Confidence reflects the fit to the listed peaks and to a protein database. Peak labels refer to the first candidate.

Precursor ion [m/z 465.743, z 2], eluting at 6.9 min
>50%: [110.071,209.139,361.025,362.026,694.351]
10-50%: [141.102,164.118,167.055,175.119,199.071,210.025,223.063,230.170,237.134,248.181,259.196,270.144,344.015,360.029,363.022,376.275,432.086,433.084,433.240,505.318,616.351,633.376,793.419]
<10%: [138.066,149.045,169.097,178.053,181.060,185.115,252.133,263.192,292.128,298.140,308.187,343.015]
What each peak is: immonium H at 110.071, y1+ at 175.119, a2+ at 209.139, b2+ at 237.134, int(GYA) at 292.128, y6+ at 694.351, y7+ at 793.419
Best match: HVGYAVER 0.50
Measured neutral mass: 929.471 Da

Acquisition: Biological source: Oceanidesulfovibrio marinus. Experimental condition: run type: fraction series; strain: CS1; material: cells. The protease used was trypsin. Setup: Q Exactive Plus, HCD.